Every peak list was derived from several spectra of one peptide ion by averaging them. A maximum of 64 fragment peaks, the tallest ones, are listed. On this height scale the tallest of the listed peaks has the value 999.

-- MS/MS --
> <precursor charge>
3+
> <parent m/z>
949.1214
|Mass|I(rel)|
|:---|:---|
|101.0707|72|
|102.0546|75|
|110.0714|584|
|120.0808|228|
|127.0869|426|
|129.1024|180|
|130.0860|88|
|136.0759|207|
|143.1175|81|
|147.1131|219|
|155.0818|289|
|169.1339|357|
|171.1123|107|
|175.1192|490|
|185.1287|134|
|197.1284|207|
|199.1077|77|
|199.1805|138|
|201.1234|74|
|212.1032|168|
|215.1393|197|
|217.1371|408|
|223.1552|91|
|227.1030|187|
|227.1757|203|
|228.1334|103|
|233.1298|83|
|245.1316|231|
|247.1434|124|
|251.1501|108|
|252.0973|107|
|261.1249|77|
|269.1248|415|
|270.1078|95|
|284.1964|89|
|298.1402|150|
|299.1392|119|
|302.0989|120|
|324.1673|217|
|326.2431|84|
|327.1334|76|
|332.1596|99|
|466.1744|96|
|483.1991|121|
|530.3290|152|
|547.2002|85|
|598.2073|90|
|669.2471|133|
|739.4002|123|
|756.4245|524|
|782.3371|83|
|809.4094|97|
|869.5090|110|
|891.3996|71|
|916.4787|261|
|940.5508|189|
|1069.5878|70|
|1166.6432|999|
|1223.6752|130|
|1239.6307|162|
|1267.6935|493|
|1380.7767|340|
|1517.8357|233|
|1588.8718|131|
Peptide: GPNMM[+15.9949]IDEDTHAHLTPEAIPELLER
How sure: moderate, 80%
Also possible: GPNM[+15.9949]MIDEDTHAHLTPEAIPELLER (very weak, 20%)
Species: Escherichia coli
Annotation, assuming the first: 1166.6432 is y10+; 110.0714 is imm. H; 756.4245 is y6+; 1267.6935 is y11+; 175.1192 is y1+; 127.0869 is a2+; 269.1248 is b3+; 1380.7767 is y12+; 155.0818 is b2+; 1517.8357 is y13+; 197.1284 is LT-H2O internal; 227.1757 is LL internal; 215.1393 is LT internal; 940.5508 is y8+; 227.1030 is PE internal; 212.1032 is PN internal; 530.3290 is y4+; 298.1402 is PEA internal; 199.1805 is LL-CO internal; 185.1287 is AI internal; 1588.8718 is y14+; 739.4002 is y6-NH3+; 483.1991 is b5-CH4SO+; 869.5090 is y7+; 251.1501 is HL internal; 252.0973 is b3-NH3+; 171.1123 is TP-CO internal; 223.1552 is HL-CO internal; 547.2002 is b5+; 233.1298 is M[+15.9949]I-CO internal; 261.1249 is M[+15.9949]I internal; 199.1077 is TP internal; 102.0546 is imm. E; 1069.5878 is y9+

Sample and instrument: The sample derives from Escherichia coli. Peptides were fragmented with HCD.